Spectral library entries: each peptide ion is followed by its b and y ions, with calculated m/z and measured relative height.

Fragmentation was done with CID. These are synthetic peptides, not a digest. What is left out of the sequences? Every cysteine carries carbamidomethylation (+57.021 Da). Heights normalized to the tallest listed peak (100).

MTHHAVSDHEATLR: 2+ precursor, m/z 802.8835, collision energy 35
370.154 ... 12 [b3]
389.251 ... 2 [y3]
460.288 ... 15 [y4]
507.213 ... 15 [b4]
549.781 ... 6 [y10^2+]
573.243 ... 2 [b10^2+]
578.250 ... 27 [b5]
589.330 ... 9 [y5]
608.762 ... 4 [b11^2+]
618.310 ... 40 [y11^2+]
659.286 ... 10 [b12^2+]
677.319 ... 73 [b6]
686.839 ... 96 [y12^2+]
715.828 ... 4 [b13^2+]
726.389 ... 86 [y6]
737.363 ... 11 [y13^2+]
764.351 ... 10 [b7]
841.416 ... 13 [y7]
879.378 ... 41 [b8]
928.448 ... 69 [y8]
1016.437 ... 3 [b9]
1027.517 ... 80 [y9]
1098.554 ... 100 [y10]
1145.479 ... 12 [b10]
1216.516 ... 4 [b11]
1235.613 ... 57 [y11]
1430.648 ... 6 [b13]

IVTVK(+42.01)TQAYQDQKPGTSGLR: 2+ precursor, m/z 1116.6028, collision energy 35
345.224 ... 1 [y3]
432.257 ... 2 [y4]
533.304 ... 2 [y5]
583.381 ... 3 [b5]
590.326 ... 4 [y6]
684.429 ... 3 [b6]
687.378 ... 100 [y7]
774.892 ... 1 [y14^2+]
812.488 ... 4 [b7]
815.473 ... 15 [y8]
825.416 ... 2 [y15^2+]
883.525 ... 9 [b8]
910.469 ... 9 [y16^2+]
943.532 ... 74 [y9]
944.494 ... 38 [b17^2+]
960.003 ... 3 [y17^2+]
973.005 ... 1 [b18^2+]
1010.527 ... 23 [y18^2+]
1029.547 ... 5 [b19^2+]
1046.588 ... 7 [b9]
1058.559 ... 15 [y10]
1060.061 ... 5 [y19^2+]
1174.647 ... 4 [b10]
1186.617 ... 11 [y11]
1289.674 ... 17 [b11]
1349.681 ... 21 [y12]
1417.732 ... 5 [b12]
1420.718 ... 15 [y13]
1545.827 ... 6 [b13]
1548.776 ... 8 [y14]
1642.880 ... 2 [b14]
1649.824 ... 13 [y15]
1819.930 ... 4 [y16]

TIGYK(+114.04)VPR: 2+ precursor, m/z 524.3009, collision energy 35
175.119 ... 4 [y1]
215.139 ... 17 [b2]
272.172 ... 23 [y2]
307.193 ... 4 [y4^2+]
371.240 ... 15 [y3]
388.719 ... 5 [b6^2+]
417.235 ... 80 [y6^2+]
435.224 ... 6 [b4]
437.245 ... 2 [b7^2+]
473.777 ... 10 [y7^2+]
613.378 ... 21 [y4]
677.362 ... 11 [b5]
776.430 ... 19 [b6]
833.463 ... 100 [y6]
873.483 ... 2 [b7]

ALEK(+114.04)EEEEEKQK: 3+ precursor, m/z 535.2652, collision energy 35
185.128 ... 4 [b2]
275.171 ... 1 [y2]
395.701 ... 3 [y6^2+]
403.266 ... 2 [y3]
460.222 ... 3 [y7^2+]
524.743 ... 2 [y8^2+]
556.309 ... 1 [b4]
645.812 ... 25 [y9^2+]
661.352 ... 2 [y5]
685.352 ... 2 [b5]
710.334 ... 100 [y10^2+]
729.341 ... 2 [b11^2+]
766.876 ... 5 [y11^2+]
790.394 ... 1 [y6]
814.394 ... 1 [b6]

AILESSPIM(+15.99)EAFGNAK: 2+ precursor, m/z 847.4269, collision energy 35
298.213 ... 4 [b3]
332.193 ... 3 [y3]
389.214 ... 11 [y4]
427.255 ... 9 [b4]
442.203 ... 2 [y8^2+]
514.287 ... 8 [b5]
536.283 ... 15 [y5]
547.271 ... 5 [y10^2+]
590.787 ... 4 [y11^2+]
601.319 ... 12 [b6]
607.320 ... 10 [y6]
634.303 ... 4 [y12^2+]
698.372 ... 3 [b7]
698.824 ... 13 [y13^2+]
736.362 ... 13 [y7]
755.366 ... 39 [y14^2+]
811.456 ... 11 [b8]
883.398 ... 11 [y8]
958.491 ... 4 [b9]
996.482 ... 3 [y9]
1087.534 ... 6 [b10]
1093.535 ... 100 [y10]
1158.571 ... 9 [b11]
1180.567 ... 48 [y11]
1267.599 ... 47 [y12]
1305.640 ... 13 [b12]
1362.661 ... 3 [b13]
1396.641 ... 11 [y13]
1476.704 ... 4 [b14]
1509.725 ... 2 [y14]
1547.741 ... 6 [b15]

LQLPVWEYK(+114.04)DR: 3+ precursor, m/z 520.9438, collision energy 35
175.119 ... 1 [y1]
242.150 ... 16 [b2]
290.146 ... 3 [y2]
348.177 ... 6 [y4^2+]
355.234 ... 7 [b3]
412.698 ... 2 [y5^2+]
505.738 ... 8 [y6^2+]
532.284 ... 6 [y3]
551.355 ... 5 [b5]
603.799 ... 24 [y8^2+]
636.343 ... 2 [b9^2+]
660.341 ... 100 [y9^2+]
695.347 ... 10 [y4]
724.370 ... 4 [y10^2+]
737.434 ... 5 [b6]
824.390 ... 4 [y5]
866.477 ... 4 [b7]
1010.469 ... 1 [y6]

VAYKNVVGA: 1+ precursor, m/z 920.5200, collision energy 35
462.271 ... 2 [b4]
576.314 ... 11 [b5]
587.351 ... 5 [y6]
675.382 ... 51 [b6]
750.414 ... 13 [y7]
774.451 ... 100 [b7]
831.472 ... 21 [b8]

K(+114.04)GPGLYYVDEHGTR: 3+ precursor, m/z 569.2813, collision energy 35
175.119 ... 1 [y1]
235.627 ... 7 [y4^2+]
276.167 ... 3 [y2]
300.167 ... 25 [b2]
333.188 ... 17 [y3]
357.662 ... 9 [y6^2+]
365.698 ... 1 [b6^2+]
397.219 ... 1 [b3]
407.196 ... 14 [y7^2+]
447.229 ... 7 [b7^2+]
454.241 ... 3 [b4]
470.247 ... 17 [y4]
488.728 ... 17 [y8^2+]
496.764 ... 1 [b8^2+]
554.277 ... 9 [b9^2+]
599.290 ... 12 [y5]
626.801 ... 7 [y10^2+]
655.312 ... 6 [y11^2+]
687.328 ... 12 [b11^2+]
703.839 ... 100 [y12^2+]
714.317 ... 40 [y6]
715.839 ... 11 [b12^2+]
730.388 ... 19 [b6]
732.349 ... 22 [y13^2+]
766.362 ... 4 [b13^2+]
813.385 ... 18 [y7]
893.452 ... 14 [b7]
976.448 ... 8 [y8]
992.520 ... 3 [b8]
1107.547 ... 7 [b9]
1139.512 ... 3 [y9]
1236.589 ... 2 [b10]

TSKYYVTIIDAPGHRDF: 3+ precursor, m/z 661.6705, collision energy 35
240.626 ... 2 [b4^2+]
281.113 ... 1 [y2]
287.640 ... 2 [y4^2+]
316.151 ... 2 [y5^2+]
317.182 ... 5 [b3]
364.677 ... 37 [y6^2+]
400.196 ... 30 [y7^2+]
422.216 ... 3 [b7^2+]
437.214 ... 6 [y3]
457.709 ... 8 [y8^2+]
478.758 ... 5 [b8^2+]
480.245 ... 10 [b4]
514.251 ... 16 [y9^2+]
535.300 ... 6 [b9^2+]
570.793 ... 8 [y10^2+]
574.273 ... 11 [y4]
592.814 ... 20 [b10^2+]
621.317 ... 14 [y11^2+]
628.332 ... 12 [b11^2+]
631.295 ... 32 [y5]
643.309 ... 64 [b5]
670.852 ... 4 [y12^2+]
705.369 ... 1 [b13^2+]
728.347 ... 100 [y6]
742.377 ... 52 [b6]
752.383 ... 34 [y13^2+]
773.899 ... 4 [b14^2+]
799.385 ... 61 [y7]
833.915 ... 68 [y14^2+]
843.425 ... 16 [b7]
851.949 ... 3 [b15^2+]
897.962 ... 16 [y15^2+]
909.463 ... 9 [b16^2+]
914.411 ... 33 [y8]
941.478 ... 1 [y16^2+]
956.509 ... 25 [b8]
1027.496 ... 15 [y9]
1069.593 ... 4 [b9]
1140.580 ... 2 [y10]
1184.620 ... 11 [b10]
1241.627 ... 2 [y11]
1255.657 ... 5 [b11]

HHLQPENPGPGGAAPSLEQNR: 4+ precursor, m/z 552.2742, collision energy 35
258.638 ... 2 [b4^2+]
275.125 ... 1 [b2]
289.162 ... 3 [y2]
330.177 ... 3 [y5^2+]
369.849 ... 1 [b10^3+]
371.685 ... 6 [b6^2+]
388.209 ... 3 [b3]
388.856 ... 4 [b11^3+]
407.863 ... 7 [b12^3+]
417.220 ... 10 [y3]
422.220 ... 67 [y7^2+]
428.707 ... 17 [b7^2+]
431.543 ... 44 [b13^3+]
455.222 ... 59 [b14^3+]
457.738 ... 10 [y8^2+]
477.233 ... 3 [b8^2+]
487.573 ... 3 [b15^3+]
493.257 ... 2 [y9^2+]
505.744 ... 10 [b9^2+]
516.268 ... 15 [b4]
546.263 ... 24 [y4]
582.781 ... 2 [b11^2+]
597.292 ... 8 [b18^3+]
598.805 ... 8 [y12^2+]
611.292 ... 11 [b12^2+]
627.315 ... 2 [y13^2+]
639.978 ... 2 [b19^3+]
646.810 ... 53 [b13^2+]
659.347 ... 5 [y5]
675.842 ... 8 [y14^2+]
677.993 ... 3 [b20^3+]
682.329 ... 100 [b14^2+]
690.344 ... 2 [y20^3+]
730.855 ... 1 [b15^2+]
732.863 ... 5 [y15^2+]
742.363 ... 4 [b6]
746.379 ... 3 [y6]
774.371 ... 14 [b16^2+]
830.913 ... 7 [b17^2+]
843.432 ... 41 [y7]
845.911 ... 6 [y17^2+]
856.406 ... 6 [b7]
895.434 ... 2 [b18^2+]
914.469 ... 2 [y8]
1010.480 ... 2 [b9]

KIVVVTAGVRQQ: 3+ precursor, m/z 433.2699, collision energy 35
147.076 ... 20 [y1]
265.656 ... 14 [y4^2+]
275.135 ... 9 [y2]
294.167 ... 43 [y5^2+]
320.723 ... 16 [b6^2+]
329.685 ... 61 [y6^2+]
341.255 ... 2 [b3]
356.242 ... 30 [b7^2+]
380.209 ... 41 [y7^2+]
384.753 ... 68 [b8^2+]
440.323 ... 5 [b4]
512.337 ... 48 [b10^2+]
530.305 ... 41 [y4]
539.392 ... 36 [b5]
576.367 ... 30 [b11^2+]
585.354 ... 7 [y11^2+]
587.326 ... 100 [y5]
640.439 ... 34 [b6]
658.363 ... 18 [y6]
711.476 ... 18 [b7]
768.498 ... 18 [b8]

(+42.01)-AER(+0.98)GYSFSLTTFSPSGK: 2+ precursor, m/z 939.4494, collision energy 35
291.166 ... 10 [y3]
388.219 ... 59 [y4]
400.183 ... 2 [b3]
457.204 ... 22 [b4]
475.251 ... 100 [y5]
527.746 ... 3 [b9^2+]
578.269 ... 6 [b10^2+]
620.267 ... 28 [b5]
622.320 ... 26 [y6]
629.819 ... 3 [y12^2+]
702.328 ... 4 [b12^2+]
707.299 ... 15 [b6]
723.367 ... 48 [y7]
745.844 ... 11 [b13^2+]
794.370 ... 13 [b14^2+]
818.404 ... 10 [y15^2+]
824.415 ... 73 [y8]
837.886 ... 6 [b15^2+]
854.368 ... 18 [b7]
866.397 ... 47 [b16^2+]
882.926 ... 24 [y16^2+]
1024.531 ... 43 [y10]
1155.532 ... 19 [b10]
1171.599 ... 30 [y11]
1256.579 ... 9 [b11]
1258.631 ... 56 [y12]
1403.648 ... 13 [b12]
1421.695 ... 7 [y13]
1478.716 ... 2 [y14]
1490.680 ... 44 [b13]
1731.786 ... 5 [b16]

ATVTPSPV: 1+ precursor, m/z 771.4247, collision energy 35
215.139 ... 2 [y2]
302.171 ... 4 [y3]
373.208 ... 14 [b4]
399.224 ... 100 [y4]
470.261 ... 2 [b5]
500.271 ... 22 [y5]
557.293 ... 34 [b6]
599.340 ... 6 [y6]
654.346 ... 2 [b7]